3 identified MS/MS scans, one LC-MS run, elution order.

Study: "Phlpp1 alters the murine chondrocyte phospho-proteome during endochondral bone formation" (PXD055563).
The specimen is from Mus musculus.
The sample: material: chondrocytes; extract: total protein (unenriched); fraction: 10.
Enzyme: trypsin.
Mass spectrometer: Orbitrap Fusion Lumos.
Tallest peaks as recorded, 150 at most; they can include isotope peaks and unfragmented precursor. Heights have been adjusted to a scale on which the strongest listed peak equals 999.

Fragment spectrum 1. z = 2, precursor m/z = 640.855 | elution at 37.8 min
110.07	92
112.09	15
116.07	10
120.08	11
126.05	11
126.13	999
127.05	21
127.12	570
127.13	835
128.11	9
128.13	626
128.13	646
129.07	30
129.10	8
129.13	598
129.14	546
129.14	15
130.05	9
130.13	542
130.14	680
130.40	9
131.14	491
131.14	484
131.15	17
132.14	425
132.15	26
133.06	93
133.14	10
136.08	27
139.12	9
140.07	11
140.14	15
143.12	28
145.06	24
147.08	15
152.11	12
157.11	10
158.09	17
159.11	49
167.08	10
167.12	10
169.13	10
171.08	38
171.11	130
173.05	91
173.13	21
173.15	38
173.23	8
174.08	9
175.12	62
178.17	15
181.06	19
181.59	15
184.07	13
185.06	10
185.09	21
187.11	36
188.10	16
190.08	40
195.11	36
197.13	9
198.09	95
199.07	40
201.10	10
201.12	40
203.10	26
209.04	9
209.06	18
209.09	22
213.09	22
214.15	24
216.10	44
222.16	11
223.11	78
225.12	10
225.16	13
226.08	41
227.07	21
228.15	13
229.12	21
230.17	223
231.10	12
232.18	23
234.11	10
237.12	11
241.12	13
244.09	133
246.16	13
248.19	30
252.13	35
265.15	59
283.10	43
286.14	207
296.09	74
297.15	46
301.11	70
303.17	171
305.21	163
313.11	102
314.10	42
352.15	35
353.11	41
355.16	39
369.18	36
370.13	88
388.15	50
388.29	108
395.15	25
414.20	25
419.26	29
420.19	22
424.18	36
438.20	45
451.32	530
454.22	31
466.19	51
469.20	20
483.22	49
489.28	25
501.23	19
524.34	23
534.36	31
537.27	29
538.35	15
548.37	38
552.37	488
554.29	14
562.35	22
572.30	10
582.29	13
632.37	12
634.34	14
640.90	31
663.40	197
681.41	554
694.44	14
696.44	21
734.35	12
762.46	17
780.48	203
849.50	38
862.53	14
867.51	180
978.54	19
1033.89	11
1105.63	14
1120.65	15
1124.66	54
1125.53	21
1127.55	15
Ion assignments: reporter at 126.13, reporter at 127.12, reporter at 127.13, reporter at 128.13, reporter at 128.13, reporter at 129.13, reporter at 129.14, reporter at 129.14, reporter at 130.13, reporter at 130.14, reporter at 131.14, reporter at 131.14, reporter at 131.15, reporter at 132.14, reporter at 132.15, reporter at 133.14, a(2) at 143.12, internal GD-CO at 145.06, internal SV-CO at 159.11, b(2) at 171.11, internal GD at 173.05, internal SV at 187.11, internal QS-CO at 188.10, internal QS-H2O at 198.09, internal VE-CO at 201.12, internal ET-CO at 203.10, internal ET-H2O at 213.09, internal QS at 216.10, internal VE at 229.12, internal ET at 231.10, internal DQ at 244.09, b(3) at 286.14, internal GDQ at 301.11, whole tag at 305.21, internal GDQS at 388.15, b(4) at 414.20, y(1) at 451.32, b(5)-H2O at 483.22, y(6)-H2O 2+ at 489.28, b(5) at 501.23, y(2)-H2O at 534.36, y(2) at 552.37, b(6)-H2O at 582.29, y(3)-H2O at 663.40, y(3) at 681.41, y(4)-H2O at 762.46, y(4) at 780.48, y(5)-H2O at 849.50, y(5) at 867.51, y(6)-NH3 at 978.54
Suggested sequence: LGDQSVETK[TMTpro]
Estimated probability: 99%
Not ruled out: none close
Modified residues: a TMTpro tag on K9
Calculated mass: 1279.6944 Da
Stretches of unproven order: L1-G2

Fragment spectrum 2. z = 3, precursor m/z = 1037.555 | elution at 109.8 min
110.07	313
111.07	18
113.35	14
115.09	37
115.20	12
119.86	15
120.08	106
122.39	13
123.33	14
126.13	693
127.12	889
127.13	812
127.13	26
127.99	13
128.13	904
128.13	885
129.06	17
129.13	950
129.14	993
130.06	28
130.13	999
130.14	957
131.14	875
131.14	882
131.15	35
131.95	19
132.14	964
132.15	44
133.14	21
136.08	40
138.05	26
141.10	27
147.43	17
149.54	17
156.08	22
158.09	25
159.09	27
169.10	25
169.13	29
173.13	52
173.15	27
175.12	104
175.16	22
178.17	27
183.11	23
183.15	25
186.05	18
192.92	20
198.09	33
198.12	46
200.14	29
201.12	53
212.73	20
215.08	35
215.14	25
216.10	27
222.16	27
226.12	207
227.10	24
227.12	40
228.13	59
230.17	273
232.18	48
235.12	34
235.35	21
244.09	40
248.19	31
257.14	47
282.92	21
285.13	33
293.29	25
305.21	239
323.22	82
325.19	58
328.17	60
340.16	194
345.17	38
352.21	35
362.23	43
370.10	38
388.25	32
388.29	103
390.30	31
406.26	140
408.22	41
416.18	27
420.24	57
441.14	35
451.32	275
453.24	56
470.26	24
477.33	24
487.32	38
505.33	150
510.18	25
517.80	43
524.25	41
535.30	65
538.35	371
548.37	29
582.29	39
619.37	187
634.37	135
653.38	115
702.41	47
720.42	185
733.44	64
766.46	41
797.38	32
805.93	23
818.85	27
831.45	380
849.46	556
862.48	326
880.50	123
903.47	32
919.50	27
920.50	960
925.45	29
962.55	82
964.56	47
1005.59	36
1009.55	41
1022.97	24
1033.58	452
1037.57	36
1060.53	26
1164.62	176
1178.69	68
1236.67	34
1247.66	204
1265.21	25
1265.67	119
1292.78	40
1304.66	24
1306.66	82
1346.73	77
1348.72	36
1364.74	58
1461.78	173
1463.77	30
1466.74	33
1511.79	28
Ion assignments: imm. H at 110.07, imm. H M+1 at 111.07, imm. F at 120.08, reporter at 126.13, reporter at 127.12, reporter at 127.13, reporter at 127.13, reporter at 128.13, reporter at 128.13, reporter at 129.13, reporter at 129.14, reporter at 130.13, reporter at 130.14, reporter at 131.14, reporter at 131.14, reporter at 131.15, reporter at 132.14, reporter at 132.15, reporter at 133.14, internal TV-CO at 173.13, internal TV-H2O at 183.11, internal NT-H2O at 198.09, internal PQ-CO at 198.12, internal NL-CO at 200.14, internal TV at 201.12, internal NT at 216.10, internal PQ at 226.12, internal PQ M+1 at 227.12, internal NL at 228.13, internal HP at 235.12, internal EN at 244.09, internal FH-CO at 257.14, internal FH at 285.13, whole tag at 305.21, internal PQN at 340.16, b(1) at 406.26, internal NTEA at 416.18, y(1) at 451.32, internal PQNL at 453.24, internal LENL at 470.26, a(2) at 477.33, b(2)-H2O at 487.32, b(2) at 505.33, y(2) at 538.35, internal PQNLE at 582.29, b(3) at 619.37, y(3) at 653.38, b(4)-H2O at 702.41, b(4) at 720.42, y(4) at 766.46, b(5)-H2O at 831.45, b(5) at 849.46, y(5) at 880.50, b(6)-NH3 at 903.47, b(6) at 920.50, a(7) at 1005.59, y(6) at 1009.55, b(7) at 1033.58, b(8) at 1164.62, y(8) at 1236.67, b(9)-H2O at 1247.66, b(9) at 1265.67, b(10)-H2O at 1346.73, b(10) at 1364.74, y(10) at 1461.78
Suggested sequence: [TMTpro]-TVNTEALMTVFHPQNLENLDSK[TMTpro] selected as M+1
Estimated probability: 99%
Not ruled out: none close
Modified residues: a TMTpro tag on the N-terminus and a TMTpro tag on K22
Calculated mass: 3108.6411 Da
Stretches of unproven order: F11-H12, P13-Q14, N15-L16

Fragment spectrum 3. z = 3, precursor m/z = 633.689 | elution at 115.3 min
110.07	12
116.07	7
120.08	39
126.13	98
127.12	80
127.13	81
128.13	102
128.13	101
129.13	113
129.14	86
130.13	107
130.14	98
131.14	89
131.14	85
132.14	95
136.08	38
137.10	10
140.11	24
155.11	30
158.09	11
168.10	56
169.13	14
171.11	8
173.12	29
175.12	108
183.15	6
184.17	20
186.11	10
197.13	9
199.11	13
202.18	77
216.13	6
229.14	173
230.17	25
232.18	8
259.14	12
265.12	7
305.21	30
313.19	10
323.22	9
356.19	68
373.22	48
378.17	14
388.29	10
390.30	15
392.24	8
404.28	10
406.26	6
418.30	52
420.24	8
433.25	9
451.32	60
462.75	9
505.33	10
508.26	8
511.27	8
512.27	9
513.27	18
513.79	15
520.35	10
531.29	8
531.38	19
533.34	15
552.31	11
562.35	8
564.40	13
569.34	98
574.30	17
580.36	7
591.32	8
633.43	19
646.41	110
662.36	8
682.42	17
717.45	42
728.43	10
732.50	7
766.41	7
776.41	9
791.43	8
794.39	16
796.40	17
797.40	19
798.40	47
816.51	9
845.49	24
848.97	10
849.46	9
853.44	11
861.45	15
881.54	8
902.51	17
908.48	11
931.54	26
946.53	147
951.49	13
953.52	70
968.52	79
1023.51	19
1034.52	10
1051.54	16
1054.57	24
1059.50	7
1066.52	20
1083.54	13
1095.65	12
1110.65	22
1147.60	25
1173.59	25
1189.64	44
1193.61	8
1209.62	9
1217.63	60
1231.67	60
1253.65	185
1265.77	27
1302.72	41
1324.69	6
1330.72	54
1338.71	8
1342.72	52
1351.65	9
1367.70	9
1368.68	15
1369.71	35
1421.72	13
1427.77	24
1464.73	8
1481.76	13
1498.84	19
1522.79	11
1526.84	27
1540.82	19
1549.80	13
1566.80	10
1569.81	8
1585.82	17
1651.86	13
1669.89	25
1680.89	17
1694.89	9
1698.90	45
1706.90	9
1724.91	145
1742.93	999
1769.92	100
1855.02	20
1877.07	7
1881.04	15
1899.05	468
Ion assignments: reporter at 126.13, reporter at 127.12, reporter at 127.13, reporter at 128.13, reporter at 128.13, reporter at 129.13, reporter at 129.14, reporter at 130.13, reporter at 130.14, reporter at 131.14, reporter at 131.14, reporter at 132.14, imm. Y at 136.08, y(1)-NH3 at 158.09, y(1) at 175.12, y(2)-NH3 at 259.14, whole tag at 305.21, y(3)-NH3 at 356.19, y(3) at 373.22, a(1) at 390.30, b(1) at 418.30, b(2) at 531.38, y(5)-NH3 at 552.31, y(5) at 569.34, b(3) at 646.41, y(6) at 682.42, b(4) at 717.45, b(5) at 816.51, y(7) at 845.49, y(8) at 946.53, b(6) at 953.52, b(7) at 1054.57, y(9)-NH3 at 1066.52, y(9) at 1083.54, a(8) at 1189.64, b(8) at 1217.63, y(11) at 1253.65, a(9) at 1302.72, b(9) at 1330.72, y(12)-NH3 at 1351.65, y(12) at 1368.68, b(10) at 1427.77, y(13)-NH3 at 1464.73, y(13) at 1481.76, a(11) at 1498.84, b(11) at 1526.84, p at 1899.05
Suggested sequence: [TMTpro]-LLDAVDTYIPVPTR + a sodium ion in place of a proton (+21.982 Da) (site open)
Estimated probability: 90%
Not ruled out: none close